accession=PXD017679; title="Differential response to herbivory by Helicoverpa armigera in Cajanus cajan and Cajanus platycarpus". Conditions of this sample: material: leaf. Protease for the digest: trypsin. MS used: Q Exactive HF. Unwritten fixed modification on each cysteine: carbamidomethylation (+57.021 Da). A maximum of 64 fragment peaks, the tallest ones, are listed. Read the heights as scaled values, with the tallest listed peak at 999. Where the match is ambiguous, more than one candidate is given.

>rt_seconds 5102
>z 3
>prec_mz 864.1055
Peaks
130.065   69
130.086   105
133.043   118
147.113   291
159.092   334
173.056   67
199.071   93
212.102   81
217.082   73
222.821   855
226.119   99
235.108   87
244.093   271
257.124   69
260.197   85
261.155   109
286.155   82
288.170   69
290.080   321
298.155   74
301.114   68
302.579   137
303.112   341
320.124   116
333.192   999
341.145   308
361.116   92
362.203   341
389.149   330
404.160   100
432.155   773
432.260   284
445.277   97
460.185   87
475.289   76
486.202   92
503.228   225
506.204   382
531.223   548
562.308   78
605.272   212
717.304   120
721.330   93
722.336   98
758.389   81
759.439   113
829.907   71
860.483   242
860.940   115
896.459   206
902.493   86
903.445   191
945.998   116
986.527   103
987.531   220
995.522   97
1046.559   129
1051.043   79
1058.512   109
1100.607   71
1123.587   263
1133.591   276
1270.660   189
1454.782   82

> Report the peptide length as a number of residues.
Length: 25 residues.

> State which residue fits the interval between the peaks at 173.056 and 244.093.
Peak-to-peak difference 71.037; matches alanine (A), residue mass 71.037.

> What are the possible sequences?
GDATGAQVVAHELAHSWTGNLITNK
Assignment confidence: very high, 99%

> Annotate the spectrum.
130.09 is y1-17, 147.11 is y1, 159.09 is immonium W, 173.06 is b2, 244.09 is b3, 257.12 is internal-GAQ, 261.16 is y2, 362.20 is y3, 475.29 is y4, 759.44 is y7, 860.48 is y8, 860.94 is y15^2, 896.46 is y16^2, 946.00 is y17^2, 986.53 is y18-18^2, 995.52 is y18^2, 1046.56 is y9, 1051.04 is y19-17^2, 1058.51 is b21^2, 1123.59 is y21^2, 1133.59 is y10, 1270.66 is y11, 1454.78 is y13

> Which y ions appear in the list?
y1, y2, y3, y4, y7, y8, y9, y10, y11, y13, y15, y16, y17, y18 and y21.

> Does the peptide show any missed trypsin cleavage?
Zero.

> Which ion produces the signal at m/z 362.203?
Ion: y3. m/z: 362.203. Corresponds to the last 3 residues (TNK), charge 1+.

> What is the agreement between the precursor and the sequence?
Against the calculated m/z of 864.1051, the error is +0.4 ppm.